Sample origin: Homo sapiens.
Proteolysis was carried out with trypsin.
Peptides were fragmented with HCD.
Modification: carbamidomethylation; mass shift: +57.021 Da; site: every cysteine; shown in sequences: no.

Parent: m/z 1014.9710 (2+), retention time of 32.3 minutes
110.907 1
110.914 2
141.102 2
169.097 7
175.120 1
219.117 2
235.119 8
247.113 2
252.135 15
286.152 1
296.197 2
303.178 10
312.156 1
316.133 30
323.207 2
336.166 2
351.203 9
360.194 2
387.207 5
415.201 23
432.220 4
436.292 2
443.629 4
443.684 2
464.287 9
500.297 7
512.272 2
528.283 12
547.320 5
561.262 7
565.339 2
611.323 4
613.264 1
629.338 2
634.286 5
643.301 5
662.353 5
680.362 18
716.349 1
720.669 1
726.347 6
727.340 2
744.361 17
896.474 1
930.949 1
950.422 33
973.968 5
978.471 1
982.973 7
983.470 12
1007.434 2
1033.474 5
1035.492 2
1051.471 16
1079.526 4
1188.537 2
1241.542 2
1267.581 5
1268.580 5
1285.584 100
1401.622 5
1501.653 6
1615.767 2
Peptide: PAM[Oxidation]VLTDPHTPYEEEQR
Certainty: secure, 99%
Lower-ranked matches: none in contention
Mods: oxidation on M3
Elemental formula: C87H133N23O31S
Bond coverage: 13 of 16
Protein: Interleukin-17 receptor A (IL17RA, Q96F46)
Taxon: Homo sapiens
Peak assignments:
110.907 1 unknown
110.914 2 unknown
141.102 2 a2
169.097 7 b2
175.120 1 y1
219.117 2 internal M[Oxidation]V-28
235.119 8 internal PH
247.113 2 internal M[Oxidation]V
252.135 15 b3-64
286.152 1 y2-17
296.197 2 unknown
303.178 10 y2
312.156 1 unknown
316.133 30 b3
323.207 2 unknown
336.166 2 internal PHT
351.203 9 b4-64
360.194 2 internal M[Oxidation]VL
387.207 5 a4
415.201 23 b4
432.220 4 y3
436.292 2 unknown
443.629 4 unknown
443.684 2 unknown
464.287 9 b5-64
500.297 7 unknown
512.272 2 unknown
528.283 12 b5
547.320 5 unknown
561.262 7 y4
565.339 2 b6-64
611.323 4 b6-18
613.264 1 unknown
629.338 2 b6
634.286 5 y10-18(2+)
643.301 5 y10(2+)
662.353 5 unknown
680.362 18 b7-64
716.349 1 unknown
720.669 1 unknown
726.347 6 b7-18
727.340 2 unknown
744.361 17 b7
896.474 1 unknown
930.949 1 unknown
950.422 33 y7
973.968 5 unknown
978.471 1 b9
982.973 7 precursor-64(2+)
983.470 12 precursor-64(2+) M+1
1007.434 2 unknown
1033.474 5 y8-18
1035.492 2 unknown
1051.471 16 y8
1079.526 4 b10
1188.537 2 y9
1241.542 2 unknown
1267.581 5 y10-18
1268.580 5 y10-18 M+1
1285.584 100 y10
1401.622 5 unknown
1501.653 6 y12
1615.767 2 unknown